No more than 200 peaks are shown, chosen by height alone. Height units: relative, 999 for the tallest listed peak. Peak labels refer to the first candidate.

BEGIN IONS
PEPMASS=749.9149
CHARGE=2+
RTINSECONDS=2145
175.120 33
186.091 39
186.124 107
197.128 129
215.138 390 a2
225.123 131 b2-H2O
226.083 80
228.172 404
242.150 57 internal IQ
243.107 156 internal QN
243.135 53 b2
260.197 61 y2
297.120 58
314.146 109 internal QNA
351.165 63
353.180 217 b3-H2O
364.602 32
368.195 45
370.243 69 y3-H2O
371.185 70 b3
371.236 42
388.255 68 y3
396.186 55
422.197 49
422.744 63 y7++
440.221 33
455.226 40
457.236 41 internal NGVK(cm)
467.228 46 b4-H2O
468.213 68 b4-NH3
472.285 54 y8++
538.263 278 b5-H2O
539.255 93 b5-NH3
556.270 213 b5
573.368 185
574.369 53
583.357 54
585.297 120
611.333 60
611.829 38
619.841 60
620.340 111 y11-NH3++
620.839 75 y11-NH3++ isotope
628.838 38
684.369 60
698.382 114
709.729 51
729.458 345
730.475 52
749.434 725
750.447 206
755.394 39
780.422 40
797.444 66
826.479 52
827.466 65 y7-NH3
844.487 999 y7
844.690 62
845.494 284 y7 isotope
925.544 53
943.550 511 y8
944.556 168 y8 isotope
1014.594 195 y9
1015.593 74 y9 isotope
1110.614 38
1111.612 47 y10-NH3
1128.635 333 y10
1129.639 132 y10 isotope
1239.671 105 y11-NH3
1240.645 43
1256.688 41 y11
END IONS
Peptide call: EIQNAVNGVK(cm)QIK (leaning, 70%); or anything else (doubtful, 30%)
Observed mass: 1497.815 Da

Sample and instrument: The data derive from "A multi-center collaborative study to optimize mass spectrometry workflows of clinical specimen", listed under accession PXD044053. The biological source of the sample is Homo sapiens. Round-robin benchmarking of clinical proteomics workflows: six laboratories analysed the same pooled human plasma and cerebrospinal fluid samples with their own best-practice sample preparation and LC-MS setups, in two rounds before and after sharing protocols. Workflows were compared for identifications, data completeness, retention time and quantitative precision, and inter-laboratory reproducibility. Digestion was done with trypsin. MS/MS fragmentation: HCD.